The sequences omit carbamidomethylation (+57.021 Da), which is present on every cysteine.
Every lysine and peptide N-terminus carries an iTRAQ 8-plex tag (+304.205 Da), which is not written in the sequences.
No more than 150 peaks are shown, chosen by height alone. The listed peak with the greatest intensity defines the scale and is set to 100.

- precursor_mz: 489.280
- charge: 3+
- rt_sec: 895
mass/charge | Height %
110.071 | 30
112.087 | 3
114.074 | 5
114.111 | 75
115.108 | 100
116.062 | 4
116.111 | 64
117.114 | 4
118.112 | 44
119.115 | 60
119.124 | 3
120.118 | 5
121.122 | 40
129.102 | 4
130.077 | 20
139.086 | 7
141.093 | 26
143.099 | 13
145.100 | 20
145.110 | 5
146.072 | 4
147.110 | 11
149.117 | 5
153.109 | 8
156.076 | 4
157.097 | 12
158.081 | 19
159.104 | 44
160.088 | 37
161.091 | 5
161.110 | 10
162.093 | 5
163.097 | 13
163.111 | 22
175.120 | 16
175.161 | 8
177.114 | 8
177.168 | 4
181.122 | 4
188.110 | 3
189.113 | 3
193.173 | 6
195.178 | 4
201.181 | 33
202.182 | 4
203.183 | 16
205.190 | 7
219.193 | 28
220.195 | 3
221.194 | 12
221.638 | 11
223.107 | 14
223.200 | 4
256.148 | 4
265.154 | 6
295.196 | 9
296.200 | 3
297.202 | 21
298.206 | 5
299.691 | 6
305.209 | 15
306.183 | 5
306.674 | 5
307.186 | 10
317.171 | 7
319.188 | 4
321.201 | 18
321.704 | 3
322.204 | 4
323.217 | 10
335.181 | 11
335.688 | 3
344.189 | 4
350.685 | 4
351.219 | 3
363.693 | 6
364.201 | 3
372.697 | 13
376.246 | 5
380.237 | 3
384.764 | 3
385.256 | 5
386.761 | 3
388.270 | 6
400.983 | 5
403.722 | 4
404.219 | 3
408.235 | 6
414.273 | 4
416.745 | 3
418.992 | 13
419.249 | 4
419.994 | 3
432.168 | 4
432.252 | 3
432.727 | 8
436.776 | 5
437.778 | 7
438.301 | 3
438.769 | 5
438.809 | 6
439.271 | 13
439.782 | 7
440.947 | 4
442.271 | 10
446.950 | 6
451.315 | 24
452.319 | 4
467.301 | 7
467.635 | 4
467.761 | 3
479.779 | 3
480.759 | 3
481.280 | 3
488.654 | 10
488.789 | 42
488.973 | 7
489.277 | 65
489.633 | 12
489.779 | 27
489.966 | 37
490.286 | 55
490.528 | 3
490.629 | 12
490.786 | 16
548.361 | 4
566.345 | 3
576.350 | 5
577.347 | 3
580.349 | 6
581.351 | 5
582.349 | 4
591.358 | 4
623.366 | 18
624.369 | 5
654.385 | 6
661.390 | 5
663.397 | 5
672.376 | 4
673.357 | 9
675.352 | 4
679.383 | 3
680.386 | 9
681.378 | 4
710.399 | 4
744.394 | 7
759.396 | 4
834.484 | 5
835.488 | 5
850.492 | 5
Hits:
1. HSTGGVGDK (prob. 99%)
PTMs: only the fixed ones
Calculated mass: 1464.8146 Da
Cleavages seen: 7 of 8
From protein: Spermatogonial stem-cell renewal factor (C7M84_019389, A0A3R7P724)
Taxon: Penaeus vannamei
Neutral mass: 1464.818 Da
Interpreted peaks:
ion	m/z
Imm-H	110.071
tag reporter	114.111
tag reporter	115.108
tag reporter	116.111
tag reporter	117.114
tag reporter	118.112
tag reporter	119.115
tag reporter	120.118
tag reporter	121.122
b(1)^2	221.638
b(2)-H2O^2	256.148
b(2)^2	265.154
b(3)-H2O^2	306.674
b(4)-H2O^2	335.181
b(4)^2	344.189
b(5)-H2O^2	363.693
b(5)^2	372.697
a(1)	414.273
b(1)	442.271
y(1)	451.315
y(1) iso1	452.319
prec^3	489.277
y(2)	566.345
y(3)	623.366
y(3) iso1	624.369
b(5)	744.394

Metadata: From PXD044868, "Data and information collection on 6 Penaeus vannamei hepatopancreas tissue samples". The sample was sourced from Penaeus vannamei. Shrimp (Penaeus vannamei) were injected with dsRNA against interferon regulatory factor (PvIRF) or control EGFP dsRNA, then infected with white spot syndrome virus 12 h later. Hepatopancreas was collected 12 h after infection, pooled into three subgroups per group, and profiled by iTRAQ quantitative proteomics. Experimental condition: material: hepatopancreas; treatment: white spot syndrome virus infection; time: 12 h post infection. Protease for the digest: trypsin. Acquired on Q Exactive HF.